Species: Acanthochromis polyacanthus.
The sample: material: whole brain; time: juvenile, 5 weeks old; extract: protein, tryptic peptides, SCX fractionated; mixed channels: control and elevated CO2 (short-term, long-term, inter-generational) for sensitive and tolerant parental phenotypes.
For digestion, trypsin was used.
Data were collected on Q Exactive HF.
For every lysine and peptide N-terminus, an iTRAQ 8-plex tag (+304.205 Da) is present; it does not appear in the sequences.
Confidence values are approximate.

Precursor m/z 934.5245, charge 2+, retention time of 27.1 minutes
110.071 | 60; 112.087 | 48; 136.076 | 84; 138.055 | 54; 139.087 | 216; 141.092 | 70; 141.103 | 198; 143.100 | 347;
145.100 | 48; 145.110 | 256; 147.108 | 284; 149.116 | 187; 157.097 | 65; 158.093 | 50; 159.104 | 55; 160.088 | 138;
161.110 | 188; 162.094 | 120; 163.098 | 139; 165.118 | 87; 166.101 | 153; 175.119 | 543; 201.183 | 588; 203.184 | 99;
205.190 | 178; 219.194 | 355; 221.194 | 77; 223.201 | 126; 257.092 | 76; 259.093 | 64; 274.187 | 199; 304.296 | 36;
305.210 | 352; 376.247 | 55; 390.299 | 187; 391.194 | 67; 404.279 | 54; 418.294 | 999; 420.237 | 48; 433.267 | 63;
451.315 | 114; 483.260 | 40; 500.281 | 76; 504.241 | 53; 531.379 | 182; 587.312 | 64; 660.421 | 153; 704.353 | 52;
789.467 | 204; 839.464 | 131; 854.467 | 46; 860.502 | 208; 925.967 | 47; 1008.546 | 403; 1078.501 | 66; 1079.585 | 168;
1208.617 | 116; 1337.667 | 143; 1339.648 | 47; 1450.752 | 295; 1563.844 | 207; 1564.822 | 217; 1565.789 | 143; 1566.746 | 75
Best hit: IIEEAPGPGISPEVR
Probability: 99%
Modified residues: only the fixed ones | Theoretical neutral mass: 1867.0358 Da | Precursor error: -0.7 ppm | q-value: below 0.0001 | Measured neutral mass: 1867.034 Da
Assigned peaks:
- b(1), 418.294
- y(1), 175.119
- y(10), 1008.546
- intact tag, 305.210
- y(14), 1450.752
- b(5), 860.502
- b(4), 789.467
- y(2), 274.187
- a(1), 390.299
- b(2), 531.379
- y(11), 1079.585
- b(3), 660.421
- y(13), 1337.667
- y(12), 1208.617
- y(4), 500.281
- y(5), 587.312
- y(1)-17, 158.093
- imm(R-17), 112.087
- y(8), 854.467
- y(4)-17, 483.260